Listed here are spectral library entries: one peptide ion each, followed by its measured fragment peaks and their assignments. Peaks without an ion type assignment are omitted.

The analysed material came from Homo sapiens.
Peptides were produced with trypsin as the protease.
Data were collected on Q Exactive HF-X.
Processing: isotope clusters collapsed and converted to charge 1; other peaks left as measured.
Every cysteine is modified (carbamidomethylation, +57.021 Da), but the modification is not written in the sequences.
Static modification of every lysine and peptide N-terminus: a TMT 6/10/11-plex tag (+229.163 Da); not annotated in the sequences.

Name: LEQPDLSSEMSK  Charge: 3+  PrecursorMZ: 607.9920
101.07 68 imm(Q)
102.06 233 imm(E)
104.05 172 imm(M)
183.11 54 internal LS-H2O
185.09 188 internal PD-CO
189.09 64 internal SE-CO
199.07 69 internal SE-H2O
201.12 114 internal LS
213.09 675 internal PD
217.08 102 internal SE
230.17 928 intact tag
315.26 73 a1
343.26 200 b1
376.28 675 y1
444.30 94 a2
463.31 856 y2
472.30 501 b2
572.36 185 a3
594.35 500 y3
600.36 937 b3
705.38 61 y4-H2O
723.39 108 y4
810.43 112 y5
812.44 999 b5
897.46 91 y6
925.52 79 b6
994.54 55 b7-H2O
Conf.: secure